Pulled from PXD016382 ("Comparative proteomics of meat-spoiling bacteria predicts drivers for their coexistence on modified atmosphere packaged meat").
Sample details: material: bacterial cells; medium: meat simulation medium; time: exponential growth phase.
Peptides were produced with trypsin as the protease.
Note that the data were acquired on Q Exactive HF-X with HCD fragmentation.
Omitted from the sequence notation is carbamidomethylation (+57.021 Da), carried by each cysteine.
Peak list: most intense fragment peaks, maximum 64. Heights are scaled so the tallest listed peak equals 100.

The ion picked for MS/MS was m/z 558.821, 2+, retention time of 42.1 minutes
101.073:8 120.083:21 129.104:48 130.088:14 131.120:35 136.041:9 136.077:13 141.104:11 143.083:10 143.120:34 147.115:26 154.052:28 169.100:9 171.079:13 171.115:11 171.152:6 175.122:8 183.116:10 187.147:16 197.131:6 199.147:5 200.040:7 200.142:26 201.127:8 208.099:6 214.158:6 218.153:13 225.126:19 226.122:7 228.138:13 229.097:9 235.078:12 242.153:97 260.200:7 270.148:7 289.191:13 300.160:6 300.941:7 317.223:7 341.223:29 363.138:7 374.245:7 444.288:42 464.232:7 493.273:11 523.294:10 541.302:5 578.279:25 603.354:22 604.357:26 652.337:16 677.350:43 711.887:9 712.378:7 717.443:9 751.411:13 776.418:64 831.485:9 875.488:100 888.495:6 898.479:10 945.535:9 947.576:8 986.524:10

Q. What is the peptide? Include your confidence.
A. LQVVVNTMGR
Certainty: firm

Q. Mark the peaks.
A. 875.488 (y8) | 242.153 (b2) | 776.418 (y7) | 677.350 (y6) | 341.223 (b3) | 578.279 (y5) | 225.126 (b2-NH3) | 493.273 (y9-H2O 2+) | 986.524 (y9-NH3) | 101.073 (imm(Q)) | 175.122 (y1) | 464.232 (y4) | 214.158 (a2)
Probably co-isolated: SM[Oxidation]QVADKFVEAYAAK [z=3] - 147.115 (y1) | 218.153 (y2) | 235.078 (b2) | 289.191 (y3) | 363.138 (b3) | 523.294 (y5) | 652.337 (y6) | 751.411 (y7) | 898.479 (y8)